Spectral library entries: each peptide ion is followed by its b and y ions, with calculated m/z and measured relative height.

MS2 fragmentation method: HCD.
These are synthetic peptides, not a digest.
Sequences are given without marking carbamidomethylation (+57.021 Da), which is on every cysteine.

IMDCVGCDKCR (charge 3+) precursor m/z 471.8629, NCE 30
175.119 / 150 [y1], 245.132 / 60 [b2]
335.150 / 90 [y2], 360.159 / 20 [b3]
369.655 / 30 [y5^2], 398.165 / 190 [y6^2]
447.700 / 190 [y7^2], 463.245 / 220 [y3]
527.715 / 540 [y8^2], 578.271 / 110 [y4]
585.228 / 1000 [y9^2], 650.749 / 870 [y10^2]
738.302 / 130 [y5], 795.324 / 940 [y6]
894.392 / 280 [y7], 1054.423 / 60 [y8]
1169.450 / 30 [y9]

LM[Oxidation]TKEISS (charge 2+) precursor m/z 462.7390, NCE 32
106.050 / 770 [y1], 193.082 / 1000 [y2]
261.127 / 320 [b2], 310.160 / 50 [b5^2]
362.174 / 160 [b3], 366.702 / 50 [b6^2]
410.218 / 100 [b7^2], 490.269 / 100 [b4]
563.304 / 210 [y5], 619.312 / 860 [b5]
664.351 / 630 [y6], 732.396 / 310 [b6]
811.387 / 410 [y7], 819.428 / 80 [b7]

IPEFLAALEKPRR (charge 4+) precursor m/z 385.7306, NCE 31
175.119 / 200 [y1], 211.144 / 60 [b2]
214.640 / 20 [y3^2], 266.836 / 30 [y6^3]
278.688 / 240 [y4^2], 290.515 / 40 [y7^3]
314.194 / 20 [y8^3], 340.187 / 130 [b3]
343.209 / 260 [y5^2], 399.751 / 550 [y6^2]
428.273 / 130 [y3], 435.269 / 1000 [y7^2]
470.788 / 840 [y8^2], 476.277 / 150 [y12^3]
487.255 / 330 [b4], 527.330 / 240 [y9^2]
556.368 / 60 [y4], 600.339 / 80 [b5]
600.864 / 510 [y10^2], 665.385 / 340 [y11^2]
671.376 / 30 [b6], 685.410 / 40 [y5]
798.494 / 10 [y6], 869.532 / 10 [y7]
940.569 / 10 [y8]

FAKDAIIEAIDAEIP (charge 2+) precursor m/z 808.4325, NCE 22
116.071 / 170 [y1], 229.155 / 120 [y2]
480.263 / 30 [b9^2], 533.272 / 10 [b5]
536.805 / 30 [b10^2], 594.319 / 100 [b11^2]
629.838 / 150 [b12^2], 646.356 / 100 [b6]
694.359 / 1000 [b13^2], 728.383 / 40 [y7]
750.901 / 470 [b14^2], 759.440 / 100 [b7]
888.483 / 70 [b8], 959.520 / 60 [b9]
1072.604 / 90 [b10], 1187.631 / 40 [b11]
1258.668 / 50 [b12], 1387.710 / 290 [b13]
1500.794 / 110 [b14]

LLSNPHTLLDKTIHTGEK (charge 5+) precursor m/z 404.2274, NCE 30
147.113 / 576 [y1], 227.175 / 242 [b2]
276.155 / 76 [y2], 286.145 / 318 [y5^2]
333.177 / 333 [y3], 342.687 / 61 [y6^2]
393.211 / 76 [y7^2], 434.225 / 667 [y4]
457.259 / 348 [y8^2], 498.275 / 424 [y13^3]
514.772 / 227 [y9^2], 530.626 / 576 [y14^3]
562.318 / 182 [b15^3], 571.283 / 1000 [y5]
581.325 / 61 [b16^3], 597.651 / 45 [y16^3]
627.856 / 167 [y11^2], 678.380 / 682 [y12^2]
684.367 / 394 [y6], 746.910 / 242 [y13^2]
785.415 / 712 [y7], 795.436 / 364 [y14^2]
913.510 / 136 [y8], 1028.537 / 91 [y9]
1141.621 / 151 [y10]

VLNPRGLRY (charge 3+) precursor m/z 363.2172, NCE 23
213.160 / 50 [b2], 381.224 / 90 [y6^2]
438.246 / 760 [y7^2], 494.788 / 1000 [y8^2]

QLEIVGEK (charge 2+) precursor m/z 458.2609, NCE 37
147.113 / 570 [y1], 242.150 / 40 [b2]
276.155 / 150 [y2], 333.177 / 1000 [y3]
371.193 / 30 [b3], 432.245 / 720 [y4]
545.329 / 210 [y5], 674.372 / 210 [y6]
787.456 / 30 [y7]

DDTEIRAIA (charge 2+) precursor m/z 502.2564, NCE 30
203.139 / 90 [y2], 231.061 / 650 [b2]
332.109 / 180 [b3], 365.672 / 160 [b6^2]
387.229 / 40 [y7^2], 401.190 / 90 [b7^2]
430.277 / 410 [y4], 461.151 / 70 [b4]
543.361 / 1000 [y5], 672.404 / 770 [y6]
730.337 / 170 [b6], 773.452 / 700 [y7]
801.374 / 680 [b7], 888.479 / 30 [y8]
914.458 / 120 [b8]

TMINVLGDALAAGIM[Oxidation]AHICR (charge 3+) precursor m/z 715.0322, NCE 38
175.119 / 190 [y1], 233.095 / 1000 [b2]
293.150 / 20 [y4^2], 335.150 / 270 [y2]
346.180 / 150 [b3], 402.186 / 90 [y6^2]
448.234 / 230 [y3], 458.728 / 20 [y7^2]
460.222 / 220 [b4], 487.239 / 100 [y8^2]
522.758 / 130 [y9^2], 558.276 / 90 [y10^2]
559.291 / 190 [b5], 585.293 / 330 [y4]
614.818 / 30 [y11^2], 650.337 / 20 [y12^2]
656.330 / 370 [y5], 736.361 / 20 [y14^2]
803.365 / 230 [y6], 916.449 / 110 [y7]
956.001 / 30 [y18^2], 973.471 / 480 [y8]
1044.508 / 440 [y9], 1115.545 / 470 [y10]
1228.629 / 100 [y11], 1471.714 / 20 [y14]

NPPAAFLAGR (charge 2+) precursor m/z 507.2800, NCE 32
175.119 / 30 [y1], 212.103 / 80 [b2]
232.140 / 20 [y2], 303.178 / 60 [y3]
309.156 / 30 [b3], 401.732 / 280 [y8^2]
416.262 / 100 [y4], 450.259 / 420 [y9^2]
563.330 / 190 [y5], 634.367 / 280 [y6]
705.404 / 310 [y7], 802.457 / 1000 [y8]

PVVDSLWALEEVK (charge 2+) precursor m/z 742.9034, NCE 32
147.113 / 200 [y1], 197.128 / 1000 [b2]
246.181 / 110 [y2], 296.197 / 190 [b3]
375.224 / 70 [y3], 411.224 / 230 [b4]
504.266 / 150 [y4], 617.350 / 140 [y5]
688.388 / 250 [y6], 868.456 / 60 [b8]
874.467 / 330 [y7], 981.540 / 30 [b9]
987.551 / 110 [y8], 1074.583 / 200 [y9]
1110.583 / 30 [b10], 1189.610 / 370 [y10]
1288.678 / 560 [y11], 1387.747 / 100 [y12]

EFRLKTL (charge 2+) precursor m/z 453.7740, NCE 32
132.102 / 400 [y1], 233.150 / 510 [y2]
337.703 / 50 [b5^2], 388.227 / 520 [b6^2]
389.253 / 120 [y6^2], 433.219 / 220 [b3]
546.303 / 100 [b4], 630.430 / 120 [y5]
674.398 / 1000 [b5], 775.446 / 150 [b6]
777.498 / 80 [y6]

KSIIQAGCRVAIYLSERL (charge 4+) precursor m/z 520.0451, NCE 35
132.102 / 210 [y1], 216.134 / 20 [b2]
252.642 / 40 [y4^2], 285.684 / 30 [b5^2]
288.203 / 60 [y2], 309.184 / 30 [y5^2]
329.218 / 60 [b3], 390.716 / 20 [y6^2]
417.246 / 90 [y3], 442.302 / 90 [b4]
504.278 / 1000 [y4], 507.779 / 80 [b9^2]
557.313 / 160 [b10^2], 570.361 / 40 [b5]
592.832 / 710 [b11^2], 617.362 / 470 [y5]
649.374 / 590 [b12^2], 718.888 / 60 [y12^2]
730.906 / 250 [b13^2], 754.406 / 130 [y13^2]
780.425 / 160 [y6], 787.448 / 30 [b14^2]
1184.657 / 30 [b11]

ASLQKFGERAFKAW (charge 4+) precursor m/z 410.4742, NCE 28
159.076 / 120 [b2], 205.097 / 360 [y1]
276.134 / 130 [y2], 389.722 / 30 [y6^2]
404.229 / 40 [y3], 413.893 / 30 [y10^3]
454.243 / 50 [y7^2], 456.579 / 100 [y11^3]
482.754 / 210 [y8^2], 494.273 / 350 [y12^3]
523.284 / 1000 [y13^3], 556.288 / 290 [y9^2]
620.335 / 580 [y10^2], 682.378 / 100 [b12^2]
684.365 / 320 [y11^2], 907.478 / 40 [y7]
964.500 / 70 [y8], 1111.568 / 50 [y9]